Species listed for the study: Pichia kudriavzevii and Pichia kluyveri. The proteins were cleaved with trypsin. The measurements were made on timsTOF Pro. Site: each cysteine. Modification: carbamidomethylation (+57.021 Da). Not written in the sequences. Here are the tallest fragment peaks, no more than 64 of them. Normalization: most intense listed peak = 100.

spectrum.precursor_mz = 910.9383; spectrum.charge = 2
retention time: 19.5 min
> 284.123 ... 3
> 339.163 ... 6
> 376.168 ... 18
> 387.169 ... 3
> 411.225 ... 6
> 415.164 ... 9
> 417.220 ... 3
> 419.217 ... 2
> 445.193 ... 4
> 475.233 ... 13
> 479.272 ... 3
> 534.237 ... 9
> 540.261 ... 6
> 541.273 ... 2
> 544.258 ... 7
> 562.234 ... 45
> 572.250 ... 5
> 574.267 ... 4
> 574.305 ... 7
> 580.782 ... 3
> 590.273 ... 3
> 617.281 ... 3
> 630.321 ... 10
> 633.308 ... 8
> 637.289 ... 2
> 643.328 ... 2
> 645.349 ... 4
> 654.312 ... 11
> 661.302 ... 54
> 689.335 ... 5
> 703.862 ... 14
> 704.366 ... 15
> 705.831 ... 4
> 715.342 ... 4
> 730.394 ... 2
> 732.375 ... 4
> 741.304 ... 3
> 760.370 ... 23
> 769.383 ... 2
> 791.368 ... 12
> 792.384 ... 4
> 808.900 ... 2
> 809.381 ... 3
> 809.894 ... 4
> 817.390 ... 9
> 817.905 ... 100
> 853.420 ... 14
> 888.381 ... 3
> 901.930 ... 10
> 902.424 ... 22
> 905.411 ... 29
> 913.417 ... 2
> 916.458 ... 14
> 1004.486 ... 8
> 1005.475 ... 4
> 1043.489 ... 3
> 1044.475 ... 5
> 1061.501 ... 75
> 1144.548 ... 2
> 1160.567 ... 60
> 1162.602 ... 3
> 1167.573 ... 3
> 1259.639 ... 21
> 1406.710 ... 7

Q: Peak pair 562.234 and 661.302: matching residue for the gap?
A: It works out to 99.068, which fits valine (V) (residue mass 99.068).

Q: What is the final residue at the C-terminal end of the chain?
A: K = lysine.

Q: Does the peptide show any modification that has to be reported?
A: Modifications to report: none.

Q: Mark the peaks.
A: 284.123 is b3+, 376.168 is int(PMF), 387.169 is a4+, 411.225 is y3+, 415.164 is b4+, 534.237 is a5+, 540.261 is y4+, 562.234 is b5+, 574.305 is int(PMFVV), 580.782 is y10++, 630.321 is y11++, 633.308 is a6+, 637.289 is y5-NH3+, 654.312 is y5+, 661.302 is b6+, 703.862 is y12++, 704.366 is y12++ isotope, 705.831 is b13++, 732.375 is a7+, 760.370 is b7+, 769.383 is y13++, 791.368 is y6+, 808.900 is y14-H2O++, 809.381 is y14-NH3++, 817.390 is b8+, 817.905 is y14++, 853.420 is y15++, 888.381 is y7-NH3+, 901.930 is prec-H2O++, 902.424 is prec-NH3++, 905.411 is y7+, 916.458 is b9+, 1004.486 is y8+, 1043.489 is y9-H2O+, 1044.475 is y9-NH3+, 1061.501 is y9+, 1160.567 is y10+, 1167.573 is b11+, 1259.639 is y11+, 1406.710 is y12+

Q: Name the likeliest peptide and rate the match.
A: DAPMFVVGVNHNEYTK
Probability: 99%
Alternatives: none in contention

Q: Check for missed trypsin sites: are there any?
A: Zero missed sites.